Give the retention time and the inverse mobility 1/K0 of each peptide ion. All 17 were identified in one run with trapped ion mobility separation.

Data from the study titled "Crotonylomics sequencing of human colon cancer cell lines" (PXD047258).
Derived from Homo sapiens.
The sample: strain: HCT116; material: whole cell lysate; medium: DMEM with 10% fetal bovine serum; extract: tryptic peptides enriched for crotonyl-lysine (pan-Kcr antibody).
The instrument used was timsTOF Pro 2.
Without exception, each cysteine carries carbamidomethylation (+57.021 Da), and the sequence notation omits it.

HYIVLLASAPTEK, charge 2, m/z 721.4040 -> 1/K0 1.020, RT 30.7 min
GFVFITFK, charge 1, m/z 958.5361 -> 1/K0 1.156, RT 48.5 min
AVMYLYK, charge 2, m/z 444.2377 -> 1/K0 0.779, RT 25.6 min
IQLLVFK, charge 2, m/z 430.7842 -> 1/K0 0.788, RT 43.0 min
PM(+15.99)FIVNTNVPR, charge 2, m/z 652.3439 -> 1/K0 0.984, RT 30.4 min
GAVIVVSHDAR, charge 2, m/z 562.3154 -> 1/K0 0.918, RT 12.0 min
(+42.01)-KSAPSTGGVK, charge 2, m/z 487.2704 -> 1/K0 0.824, RT 7.7 min
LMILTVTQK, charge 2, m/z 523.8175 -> 1/K0 0.862, RT 34.5 min
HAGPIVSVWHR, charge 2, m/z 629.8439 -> 1/K0 0.951, RT 19.1 min
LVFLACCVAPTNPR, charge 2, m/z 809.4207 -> 1/K0 1.067, RT 40.0 min
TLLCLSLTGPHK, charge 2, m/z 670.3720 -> 1/K0 0.984, RT 35.0 min
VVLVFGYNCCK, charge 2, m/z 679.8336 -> 1/K0 1.003, RT 36.9 min
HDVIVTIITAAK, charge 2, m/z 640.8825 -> 1/K0 0.950, RT 37.3 min
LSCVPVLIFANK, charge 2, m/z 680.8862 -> 1/K0 0.966, RT 48.2 min
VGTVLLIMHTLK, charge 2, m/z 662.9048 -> 1/K0 1.025, RT 42.1 min
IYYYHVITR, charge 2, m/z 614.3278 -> 1/K0 0.950, RT 22.7 min
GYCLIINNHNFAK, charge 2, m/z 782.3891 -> 1/K0 1.063, RT 29.1 min